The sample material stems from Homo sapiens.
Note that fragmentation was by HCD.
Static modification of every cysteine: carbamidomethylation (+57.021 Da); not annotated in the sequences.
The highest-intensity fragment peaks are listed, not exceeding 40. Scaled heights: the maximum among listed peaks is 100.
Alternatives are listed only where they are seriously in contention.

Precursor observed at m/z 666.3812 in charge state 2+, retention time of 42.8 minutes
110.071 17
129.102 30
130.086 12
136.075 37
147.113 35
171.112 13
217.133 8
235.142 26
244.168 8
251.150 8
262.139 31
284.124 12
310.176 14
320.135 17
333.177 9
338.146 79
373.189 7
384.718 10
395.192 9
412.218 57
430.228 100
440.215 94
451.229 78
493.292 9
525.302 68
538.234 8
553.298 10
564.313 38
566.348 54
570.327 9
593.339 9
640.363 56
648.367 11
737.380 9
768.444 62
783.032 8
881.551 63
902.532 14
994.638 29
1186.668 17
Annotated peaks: [(147.113, "y1"), (262.139, "y2"), (333.177, "y3"), (430.228, "y4"), (640.363, "y6"), (881.551, "y8"), (994.638, "y9"), (566.348, "y10(2+)"), (338.146, "b3"), (451.229, "b4"), (564.313, "b5"), (902.532, "b8"), (593.339, "b11(2+)"), (129.102, "y1-H2O"), (130.086, "y1-NH3"), (412.218, "y4-H2O"), (525.302, "y5-H2O"), (320.135, "b3-H2O"), (251.150, "internal HL"), (284.124, "internal PAD"), (110.071, "H immonium")]
Best match: AEHLLKPLPADK
Posterior probability: 0.90
Next best: -
PTMs: none | Chemical formula: C61H102N16O17 | Organism: Homo sapiens | Observed mass: 1330.748 Da | Order not fixed by the main ion series: A1-E2, P7-L8